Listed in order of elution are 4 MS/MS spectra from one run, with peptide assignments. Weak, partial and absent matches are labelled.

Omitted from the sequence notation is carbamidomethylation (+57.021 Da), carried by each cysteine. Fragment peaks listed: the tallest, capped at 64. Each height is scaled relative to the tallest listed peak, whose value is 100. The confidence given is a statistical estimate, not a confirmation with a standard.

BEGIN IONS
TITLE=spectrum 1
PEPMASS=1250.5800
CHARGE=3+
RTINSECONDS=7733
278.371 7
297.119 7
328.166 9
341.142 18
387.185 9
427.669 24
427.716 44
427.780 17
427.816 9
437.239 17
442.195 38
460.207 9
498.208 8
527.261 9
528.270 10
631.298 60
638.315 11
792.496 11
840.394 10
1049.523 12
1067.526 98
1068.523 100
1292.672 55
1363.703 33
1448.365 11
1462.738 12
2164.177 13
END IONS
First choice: ETQTPVMAQPKEDEEEDDDVVAPKPPIEPEEEK selected as M+1
Confidence in the match: 55%
Precursor neutral mass: 3748.718 Da (M+1 peak)
Fragment ions: 631.298 y(5) | 1067.526 y(9) | 1292.672 y(11) +PK | 1363.703 y(12) +A | 460.207 b(4) | 387.185 y(3)-H2O | 1049.523 y(9)-H2O | 341.142 b(3)-H2O | 442.195 b(4)-H2O | 638.315 b(6)-H2O | 840.394 b(8)-H2O | 328.166 internal PVM | 437.239 internal PPIE | 527.261 internal PVMAQ | 1068.523 y(9) 13C

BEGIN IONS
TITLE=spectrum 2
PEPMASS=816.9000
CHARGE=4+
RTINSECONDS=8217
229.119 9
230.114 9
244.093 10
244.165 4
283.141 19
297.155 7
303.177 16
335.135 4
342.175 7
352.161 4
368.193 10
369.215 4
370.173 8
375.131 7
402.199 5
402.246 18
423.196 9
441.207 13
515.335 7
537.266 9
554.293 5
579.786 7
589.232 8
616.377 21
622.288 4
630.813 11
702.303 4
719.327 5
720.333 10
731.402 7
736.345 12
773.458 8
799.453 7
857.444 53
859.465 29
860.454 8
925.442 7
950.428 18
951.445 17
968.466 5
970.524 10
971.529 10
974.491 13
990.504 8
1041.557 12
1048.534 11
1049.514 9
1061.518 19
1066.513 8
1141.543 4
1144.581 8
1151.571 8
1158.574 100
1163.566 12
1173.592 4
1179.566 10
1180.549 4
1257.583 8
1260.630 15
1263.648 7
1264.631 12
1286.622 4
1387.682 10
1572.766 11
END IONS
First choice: ISNSATYSGSVAPANSALGQTQPSDQDTLVQR selected as M+1
Confidence in the match: 80%
Not ruled out: ISNSATYSGSVAPAN(+0.98)SALGQTQPSDQDTLVQR (10%)
Source protein: PDZ and LIM domain protein 5 (PDLIM5, Q96HC4) | Protein's organism: Homo sapiens | Precursor neutral mass: 3263.571 Da (M+1 peak)
Fragment ions, assuming the first: 303.177 y(2) +QR | 402.246 y(3) +V | 515.335 y(4) +L | 616.377 y(5) +T | 731.402 y(6) +D | 859.465 y(7) +Q | 974.491 y(8) +D | 1061.518 y(9) +S | 1158.574 y(10) +P | 579.786 y(10)²⁺ | 1286.622 y(11) +Q | 1387.682 y(12) +T | 1572.766 y(14) +GQ | 402.199 b(4) | 1141.543 y(10)-NH3 | 297.155 b(3)-H2O | 719.327 b(7)-H2O | 950.428 b(10)-H2O | 230.114 internal QT | 244.093 internal DQ | 283.141 internal PAN | 370.173 internal PANS | 441.207 internal PANSA | 554.293 internal PANSAL | 720.333 b(7)-H2O 13C

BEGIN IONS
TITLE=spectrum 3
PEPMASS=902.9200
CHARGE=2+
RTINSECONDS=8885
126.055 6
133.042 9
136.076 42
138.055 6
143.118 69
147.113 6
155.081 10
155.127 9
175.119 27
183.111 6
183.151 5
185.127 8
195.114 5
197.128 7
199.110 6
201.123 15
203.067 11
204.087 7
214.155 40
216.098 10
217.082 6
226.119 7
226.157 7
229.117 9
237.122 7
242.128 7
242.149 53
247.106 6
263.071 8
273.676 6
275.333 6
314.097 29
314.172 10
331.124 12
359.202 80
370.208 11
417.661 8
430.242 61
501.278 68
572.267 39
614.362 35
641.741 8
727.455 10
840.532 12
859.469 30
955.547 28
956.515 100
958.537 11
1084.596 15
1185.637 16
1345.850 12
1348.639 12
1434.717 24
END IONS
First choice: DSECQTEDILIAAPSR
Confidence in the match: 99%
Molecular formula: C73H121N21O30S | Explained intensity: 38% | Source protein: Actin remodeling regulator NHS (NHS, Q6T4R5) | Protein's organism: Homo sapiens | Precursor neutral mass: 1803.825 Da
Fragment ions: 175.119 y(1) +R | 359.202 y(3) +PS | 430.242 y(4) +A | 501.278 y(5) +A | 614.362 y(6) +I | 727.455 y(7) +L | 840.532 y(8) +I | 955.547 y(9) +D | 1084.596 y(10) +E | 1185.637 y(11) +T | 203.067 b(2) +DS | 314.097 b(3)-H2O | 133.042 Imm-C(cam)

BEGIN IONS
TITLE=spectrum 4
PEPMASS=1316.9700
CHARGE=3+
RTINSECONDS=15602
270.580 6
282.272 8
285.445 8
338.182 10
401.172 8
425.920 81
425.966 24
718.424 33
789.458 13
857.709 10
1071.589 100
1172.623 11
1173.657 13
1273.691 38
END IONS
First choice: DAVEEGDWTATVVDQQDCTLSLQLTTPANAPIGLYR selected as M+1
Confidence in the match: 50%
Precursor neutral mass: 3947.888 Da (M+1 peak)
Fragment ions: 338.182 y(2) +YR | 718.424 y(6) | 789.458 y(7) +A | 1071.589 y(10) +PAN | 1172.623 y(11) +T | 1273.691 y(12) +T

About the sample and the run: Sampled organism(s): Homo sapiens. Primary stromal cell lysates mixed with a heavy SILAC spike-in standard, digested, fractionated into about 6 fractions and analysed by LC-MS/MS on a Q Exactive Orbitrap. The sample: material: eutopic endometrial stromal cells; method: SILAC spike-in standard, Q Exactive LC-MS/MS. Digestion of the proteins employed trypsin. Fragmentation method: HCD.